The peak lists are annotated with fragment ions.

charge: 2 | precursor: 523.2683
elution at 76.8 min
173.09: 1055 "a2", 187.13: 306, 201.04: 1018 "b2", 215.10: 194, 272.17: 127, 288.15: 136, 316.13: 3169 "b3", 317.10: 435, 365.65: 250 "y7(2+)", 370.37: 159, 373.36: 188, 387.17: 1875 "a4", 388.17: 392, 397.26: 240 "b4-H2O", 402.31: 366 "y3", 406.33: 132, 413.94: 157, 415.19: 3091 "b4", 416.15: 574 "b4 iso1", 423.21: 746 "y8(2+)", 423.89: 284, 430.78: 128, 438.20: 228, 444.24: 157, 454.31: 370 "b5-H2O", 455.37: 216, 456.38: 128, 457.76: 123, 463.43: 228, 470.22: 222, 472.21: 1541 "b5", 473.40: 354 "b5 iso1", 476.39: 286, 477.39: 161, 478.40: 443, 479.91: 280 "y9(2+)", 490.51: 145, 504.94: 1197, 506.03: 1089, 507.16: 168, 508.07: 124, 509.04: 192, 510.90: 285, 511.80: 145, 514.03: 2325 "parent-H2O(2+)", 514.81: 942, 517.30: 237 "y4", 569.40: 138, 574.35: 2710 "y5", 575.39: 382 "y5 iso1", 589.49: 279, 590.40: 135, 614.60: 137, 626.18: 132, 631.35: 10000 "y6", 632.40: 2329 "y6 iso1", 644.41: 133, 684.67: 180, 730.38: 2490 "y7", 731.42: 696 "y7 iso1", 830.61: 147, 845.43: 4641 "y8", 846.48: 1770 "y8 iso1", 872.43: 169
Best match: SLDVGGDNIR
Confidence: high, 99%
Mods: none
Chemical formula: C42H72N14O17
Precursor mass error: +2.0 ppm
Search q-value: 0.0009
Precursor neutral mass: 1044.522 Da

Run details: Source organism: Sus scrofa domesticus. Recorded for this sample: material: decellularized breast fatty tissue extracellular matrix. The digest was prepared with trypsin. The mass spectrometer used for acquisition was LTQ Orbitrap Elite. Fragment masses are of low resolution, good to about 0.5 m/z.